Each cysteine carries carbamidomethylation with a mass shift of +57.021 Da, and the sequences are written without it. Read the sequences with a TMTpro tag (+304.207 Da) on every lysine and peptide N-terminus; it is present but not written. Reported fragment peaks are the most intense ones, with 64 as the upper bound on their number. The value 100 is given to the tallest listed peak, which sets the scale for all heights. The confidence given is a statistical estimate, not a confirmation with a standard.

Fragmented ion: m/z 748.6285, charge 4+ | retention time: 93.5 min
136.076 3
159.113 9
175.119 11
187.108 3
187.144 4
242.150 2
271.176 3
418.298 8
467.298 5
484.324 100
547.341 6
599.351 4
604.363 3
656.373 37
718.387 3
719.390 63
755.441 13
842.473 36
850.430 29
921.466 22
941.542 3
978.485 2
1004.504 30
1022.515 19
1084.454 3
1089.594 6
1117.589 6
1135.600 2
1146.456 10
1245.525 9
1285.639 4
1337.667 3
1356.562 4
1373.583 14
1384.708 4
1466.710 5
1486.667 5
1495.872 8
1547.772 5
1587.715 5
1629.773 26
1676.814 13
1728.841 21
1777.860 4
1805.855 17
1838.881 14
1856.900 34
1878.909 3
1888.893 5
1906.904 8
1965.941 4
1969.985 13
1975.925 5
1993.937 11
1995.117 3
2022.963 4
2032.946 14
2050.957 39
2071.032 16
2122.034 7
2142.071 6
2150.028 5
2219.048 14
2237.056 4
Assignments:
* 484.324 = y4
* 719.390 = b4
* 2050.957 = b16
* 656.373 = y6
* 842.473 = y8
* 1856.900 = y17
* 1004.504 = b7-H2O
* 850.430 = b5
* 1629.773 = y15
* 921.466 = b6
* 1728.841 = y16
* 1022.515 = b7
* 1805.855 = b13
* 2071.032 = y19
* 2219.048 = b18-H2O
* 1838.881 = y17-H2O
* 2032.946 = b16-H2O
* 1969.985 = y18
* 755.441 = y7
* 175.119 = y1
* 1993.937 = b15
* 159.113 = VS-CO internal
* 418.298 = b1
* 1906.904 = b14
* 2122.034 = a17
* 2142.071 = y20
* 547.341 = b2
* 1117.589 = b8-H2O
* 1975.925 = b15-H2O
* 2150.028 = b17
* 1466.710 = y14
* 1888.893 = b14-H2O
* 467.298 = y4-NH3
* 1777.860 = a13
* 599.351 = y5
* 2022.963 = a16
* 2237.056 = b18
* 1965.941 = a15
* 136.076 = imm Y
* 1337.667 = y13
* 187.108 = VS internal
* 1878.909 = a14
* 271.176 = y2-NH3
* 604.363 = b3
* 941.542 = y9
* 242.150 = IQ internal
* 1135.600 = b8
Possible identities:
  LEGDMATIQVYEETSGVSVGDPVLR with a sodium ion in place of a proton (+21.982 Da); the site is not settled (prob. 90%)
Protein match: V-type proton ATPase catalytic subunit A (Atp6v1a, A0A1W2Q641); Position in protein: 103-127; Taxon: Rattus norvegicus; Measured neutral mass: 2990.485 Da

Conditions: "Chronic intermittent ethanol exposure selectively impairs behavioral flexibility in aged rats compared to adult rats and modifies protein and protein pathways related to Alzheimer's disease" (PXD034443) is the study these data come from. Species: Rattus norvegicus. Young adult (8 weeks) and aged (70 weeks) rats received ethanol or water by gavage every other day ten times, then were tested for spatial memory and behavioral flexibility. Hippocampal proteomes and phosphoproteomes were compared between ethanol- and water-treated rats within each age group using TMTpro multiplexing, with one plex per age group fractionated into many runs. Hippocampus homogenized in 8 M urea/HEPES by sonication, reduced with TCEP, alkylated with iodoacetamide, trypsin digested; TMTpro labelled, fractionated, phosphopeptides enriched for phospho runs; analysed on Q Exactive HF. The sample: material: hippocampus; time: young adult (8 weeks old at start); tmt mix: ethanol gavage and water gavage rats; fraction: 14. The sample was digested using trypsin. Instrument: Q Exactive HF.